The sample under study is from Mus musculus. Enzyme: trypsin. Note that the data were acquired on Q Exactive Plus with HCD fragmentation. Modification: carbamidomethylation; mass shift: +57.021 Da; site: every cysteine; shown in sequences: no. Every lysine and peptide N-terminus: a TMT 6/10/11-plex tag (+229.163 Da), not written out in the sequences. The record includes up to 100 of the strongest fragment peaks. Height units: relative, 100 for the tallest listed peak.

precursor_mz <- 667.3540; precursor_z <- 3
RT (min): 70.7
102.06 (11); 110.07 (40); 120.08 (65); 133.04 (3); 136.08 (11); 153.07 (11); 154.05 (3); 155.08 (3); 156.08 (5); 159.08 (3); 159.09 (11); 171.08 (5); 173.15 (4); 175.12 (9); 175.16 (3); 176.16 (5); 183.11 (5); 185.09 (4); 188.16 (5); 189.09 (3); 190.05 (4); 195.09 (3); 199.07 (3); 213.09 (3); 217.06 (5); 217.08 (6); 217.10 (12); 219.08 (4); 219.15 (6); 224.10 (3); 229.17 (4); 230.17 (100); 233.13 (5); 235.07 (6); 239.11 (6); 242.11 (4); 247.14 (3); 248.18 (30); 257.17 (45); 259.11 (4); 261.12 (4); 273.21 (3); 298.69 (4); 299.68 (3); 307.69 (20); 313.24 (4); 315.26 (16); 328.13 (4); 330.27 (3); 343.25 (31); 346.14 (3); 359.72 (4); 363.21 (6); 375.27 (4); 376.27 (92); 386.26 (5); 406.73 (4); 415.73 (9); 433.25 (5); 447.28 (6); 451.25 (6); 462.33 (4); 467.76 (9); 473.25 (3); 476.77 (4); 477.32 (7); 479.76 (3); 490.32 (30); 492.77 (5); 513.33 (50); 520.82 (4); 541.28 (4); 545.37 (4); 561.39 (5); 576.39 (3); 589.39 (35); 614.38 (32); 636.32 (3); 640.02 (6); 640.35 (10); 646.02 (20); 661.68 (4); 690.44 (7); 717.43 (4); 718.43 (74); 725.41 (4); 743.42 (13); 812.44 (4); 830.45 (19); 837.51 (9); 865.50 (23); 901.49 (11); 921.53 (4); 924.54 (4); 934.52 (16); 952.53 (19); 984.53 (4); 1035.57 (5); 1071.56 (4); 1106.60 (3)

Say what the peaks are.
[(230.17, "whole tag"), (376.27, "y1"), (718.43, "b4"), (120.08, "imm F"), (513.33, "y2"), (257.17, "y2^2"), (110.07, "imm H"), (589.39, "b3"), (614.38, "y3"), (343.25, "b1"), (490.32, "b2"), (865.50, "b5"), (307.69, "y3^2"), (646.02, "precursor-64^3"), (830.45, "y5"), (952.53, "b6"), (934.52, "b6-18"), (315.26, "a1"), (743.42, "y4"), (901.49, "y6"), (102.06, "imm E"), (415.73, "y5^2"), (837.51, "a5"), (690.44, "a4"), (217.08, "internal SE"), (239.11, "internal TH"), (363.21, "y4-18^2"), (219.15, "internal FV-28"), (235.07, "internal SM(+15.99)"), (451.25, "y6^2"), (1035.57, "b7-64"), (561.39, "a3"), (217.06, "internal SM(+15.99)-18"), (725.41, "y4-18"), (462.33, "a2"), (812.44, "y5-18"), (298.69, "y3-18^2"), (661.68, "precursor-17^3"), (219.08, "internal M(+15.99)A"), (1071.56, "y8-64"), (924.54, "a6"), (984.53, "y7-64"), (406.73, "y5-18^2"), (247.14, "internal FV"), (199.07, "internal SE-18"), (1106.60, "b8-64"), (189.09, "internal SE-28"), (159.08, "internal AS")]

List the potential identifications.
IFVEFSM(+15.99)ASETHK, 99%